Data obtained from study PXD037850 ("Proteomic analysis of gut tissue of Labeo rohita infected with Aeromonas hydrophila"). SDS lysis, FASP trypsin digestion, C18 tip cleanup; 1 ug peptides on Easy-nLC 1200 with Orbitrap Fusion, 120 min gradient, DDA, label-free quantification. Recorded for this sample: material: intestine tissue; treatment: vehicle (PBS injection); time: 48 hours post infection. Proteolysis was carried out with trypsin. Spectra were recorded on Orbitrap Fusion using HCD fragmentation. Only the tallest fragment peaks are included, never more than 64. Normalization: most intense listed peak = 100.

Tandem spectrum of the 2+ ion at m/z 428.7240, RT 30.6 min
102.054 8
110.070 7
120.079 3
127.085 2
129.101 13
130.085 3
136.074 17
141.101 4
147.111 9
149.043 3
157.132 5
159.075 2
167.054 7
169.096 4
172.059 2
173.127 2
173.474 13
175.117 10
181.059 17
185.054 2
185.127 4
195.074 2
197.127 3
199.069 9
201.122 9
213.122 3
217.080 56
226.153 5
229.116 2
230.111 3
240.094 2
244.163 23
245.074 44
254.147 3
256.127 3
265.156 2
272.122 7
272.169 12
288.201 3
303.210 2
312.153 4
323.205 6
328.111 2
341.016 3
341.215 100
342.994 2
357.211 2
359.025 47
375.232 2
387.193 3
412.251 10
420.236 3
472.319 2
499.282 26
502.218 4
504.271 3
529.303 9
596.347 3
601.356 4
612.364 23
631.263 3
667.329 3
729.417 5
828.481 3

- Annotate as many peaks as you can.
  147.111 → y1
244.163 → y2
341.215 → y3
412.251 → y4
499.282 → y5
612.364 → y6
245.074 → b2
129.101 → y1-H2O
130.085 → y1-NH3
226.153 → y2-H2O
323.205 → y3-H2O
217.080 → a2
141.101 → internal-AP-CO
159.075 → internal-SA
169.096 → internal-AP
173.127 → internal-IS-CO
201.122 → internal-IS
256.127 → internal-SAP
102.054 → E immonium

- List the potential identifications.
  DEISAPPK
Certainty: high